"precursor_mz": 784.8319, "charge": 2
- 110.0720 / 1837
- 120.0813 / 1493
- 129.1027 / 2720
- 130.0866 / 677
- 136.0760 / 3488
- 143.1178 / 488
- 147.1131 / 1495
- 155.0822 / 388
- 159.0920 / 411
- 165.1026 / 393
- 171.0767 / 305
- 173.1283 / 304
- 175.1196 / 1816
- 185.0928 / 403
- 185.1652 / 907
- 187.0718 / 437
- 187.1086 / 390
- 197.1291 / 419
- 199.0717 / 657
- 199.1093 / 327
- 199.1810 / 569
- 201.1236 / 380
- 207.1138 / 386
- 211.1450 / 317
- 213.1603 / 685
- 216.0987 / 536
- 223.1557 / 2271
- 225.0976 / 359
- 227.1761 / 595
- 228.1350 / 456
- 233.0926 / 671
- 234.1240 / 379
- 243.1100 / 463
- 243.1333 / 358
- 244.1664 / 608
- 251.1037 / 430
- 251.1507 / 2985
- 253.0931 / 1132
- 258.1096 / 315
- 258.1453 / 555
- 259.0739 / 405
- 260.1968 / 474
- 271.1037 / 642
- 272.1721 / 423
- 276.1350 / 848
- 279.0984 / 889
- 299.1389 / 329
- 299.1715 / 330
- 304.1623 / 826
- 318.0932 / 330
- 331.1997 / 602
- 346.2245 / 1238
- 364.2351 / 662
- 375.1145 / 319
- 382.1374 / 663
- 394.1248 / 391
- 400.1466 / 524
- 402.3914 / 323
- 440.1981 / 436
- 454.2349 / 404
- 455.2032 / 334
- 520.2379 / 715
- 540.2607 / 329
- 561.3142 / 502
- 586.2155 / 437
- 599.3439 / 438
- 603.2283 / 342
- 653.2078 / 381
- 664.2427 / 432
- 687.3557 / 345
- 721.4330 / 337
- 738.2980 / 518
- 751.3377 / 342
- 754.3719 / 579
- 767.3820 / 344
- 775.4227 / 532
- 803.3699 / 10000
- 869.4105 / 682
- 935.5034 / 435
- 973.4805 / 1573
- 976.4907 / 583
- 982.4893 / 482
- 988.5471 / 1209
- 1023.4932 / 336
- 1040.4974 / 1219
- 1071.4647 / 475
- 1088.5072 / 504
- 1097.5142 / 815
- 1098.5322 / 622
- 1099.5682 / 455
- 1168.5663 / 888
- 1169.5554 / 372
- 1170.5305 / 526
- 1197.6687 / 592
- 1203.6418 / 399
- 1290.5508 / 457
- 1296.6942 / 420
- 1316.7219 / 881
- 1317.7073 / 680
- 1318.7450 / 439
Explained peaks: {"136.0760": "imm(Y)", "159.0920": "imm(W)", "175.1196": "y1", "251.1037": "a2", "279.0984": "b2", "304.1623": "y2", "318.0932": "int(DDS)", "375.1145": "int(DSDG)", "394.1248": "b3", "520.2379": "y4", "653.2078": "b6", "803.3699": "y6", "973.4805": "y8", "1088.5072": "y9"}
First choice: YDDSDGIPWSEER
Confidence: 99%
PTMs: none | Molecular formula: C67H93N17O27 | Precursor mass error: +4.2 ppm | Bonds covered: 9 of 12 | Protein: Protein Jumonji (Jarid2, Q62315) | Species: Mus musculus | Measured neutral mass: 1567.649 Da | Order taken from the database: Y1-D2, P8-W9, S10-E11

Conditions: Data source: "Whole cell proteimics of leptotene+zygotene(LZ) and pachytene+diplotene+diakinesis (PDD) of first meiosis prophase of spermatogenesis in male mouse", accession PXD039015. Taxonomy: Mus musculus. Protease: trypsin. Fragmentation was carried out by HCD, with Q Exactive Plus as the instrument.